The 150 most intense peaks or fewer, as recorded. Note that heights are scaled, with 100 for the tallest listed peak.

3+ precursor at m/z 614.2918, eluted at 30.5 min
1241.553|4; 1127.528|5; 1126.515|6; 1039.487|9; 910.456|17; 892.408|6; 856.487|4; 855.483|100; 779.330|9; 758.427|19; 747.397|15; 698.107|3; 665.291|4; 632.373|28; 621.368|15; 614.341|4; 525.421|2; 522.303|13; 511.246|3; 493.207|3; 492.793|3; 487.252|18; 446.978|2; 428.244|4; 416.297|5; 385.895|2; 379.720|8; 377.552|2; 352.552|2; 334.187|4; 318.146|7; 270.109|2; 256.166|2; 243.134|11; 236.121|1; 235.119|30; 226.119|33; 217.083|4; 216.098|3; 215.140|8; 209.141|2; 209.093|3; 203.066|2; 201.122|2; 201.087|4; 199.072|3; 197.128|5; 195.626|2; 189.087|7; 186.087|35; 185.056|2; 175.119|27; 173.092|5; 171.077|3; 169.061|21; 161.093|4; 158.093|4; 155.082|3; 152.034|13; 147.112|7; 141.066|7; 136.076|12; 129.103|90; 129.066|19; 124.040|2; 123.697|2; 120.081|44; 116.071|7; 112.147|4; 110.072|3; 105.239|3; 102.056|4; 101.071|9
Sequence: GQLEATDSEYDSEKLR 99%
Precursor error: +2.7 ppm
Matched intensity: 27%
Backbone bonds with an ion: 10 of 15
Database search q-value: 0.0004
From protein: Chaperonin GroEL (groEL, S5ZQ70)
Position in protein: 350-365
Assignments:
ion	m/z
y1	175.119
y3	416.297
y5	632.373
y6	747.397
y7	910.456
y8	1039.487
y9	1126.515
y10	1241.553
y15++	892.408
b2	186.087
y8-H2O++	511.246
b2-NH3	169.061
a2	158.093
Imm-Q	101.071
Imm-E	102.056
Imm-Y	136.076
y9 iso1	1127.528

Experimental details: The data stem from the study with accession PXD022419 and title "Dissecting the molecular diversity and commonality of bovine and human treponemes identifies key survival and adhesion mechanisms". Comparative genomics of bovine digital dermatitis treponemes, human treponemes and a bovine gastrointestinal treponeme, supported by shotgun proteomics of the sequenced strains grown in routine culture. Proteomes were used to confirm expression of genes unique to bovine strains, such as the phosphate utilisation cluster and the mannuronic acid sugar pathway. Enzymatic digestion was performed using trypsin. Note that the instrument was Q Exactive.